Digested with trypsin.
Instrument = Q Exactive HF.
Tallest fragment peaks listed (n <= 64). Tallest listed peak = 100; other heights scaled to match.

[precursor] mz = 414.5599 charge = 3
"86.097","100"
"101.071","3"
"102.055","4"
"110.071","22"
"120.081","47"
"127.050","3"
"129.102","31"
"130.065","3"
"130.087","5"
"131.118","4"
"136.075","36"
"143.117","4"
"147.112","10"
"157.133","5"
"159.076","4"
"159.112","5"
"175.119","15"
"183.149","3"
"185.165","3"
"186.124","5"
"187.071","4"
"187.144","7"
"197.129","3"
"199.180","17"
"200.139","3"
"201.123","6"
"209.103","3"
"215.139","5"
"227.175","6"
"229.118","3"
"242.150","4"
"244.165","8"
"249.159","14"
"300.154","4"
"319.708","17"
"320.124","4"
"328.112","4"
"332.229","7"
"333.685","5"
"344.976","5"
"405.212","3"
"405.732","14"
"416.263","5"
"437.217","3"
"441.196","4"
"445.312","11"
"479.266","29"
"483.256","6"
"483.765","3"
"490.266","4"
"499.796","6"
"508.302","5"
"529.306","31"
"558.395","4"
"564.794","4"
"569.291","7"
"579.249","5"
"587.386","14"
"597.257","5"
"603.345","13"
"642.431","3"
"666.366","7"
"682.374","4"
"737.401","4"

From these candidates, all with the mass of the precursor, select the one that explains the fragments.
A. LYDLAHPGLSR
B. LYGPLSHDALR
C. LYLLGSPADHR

A
In terms of matched b and y ions, the counts are 7 for A, 3 for B and 3 for C.

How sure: 0.99
Fragment assignments: 86.097 L/I immonium, 110.071 H immonium, 136.075 Y immonium, 175.119 y1, 249.159 a2, 300.154 internal DLA, 333.685 y6^2, 483.256 y9^2, 529.306 y5, 564.794 y10^2, 666.366 y6, 737.401 y7
Probable second peptide in the scan: KLPDDLLLGKK/3 at m/z 413.93, with 147.112 y1, 332.229 y3, 445.312 y4, 558.395 y5, 569.291 b5, 682.374 b6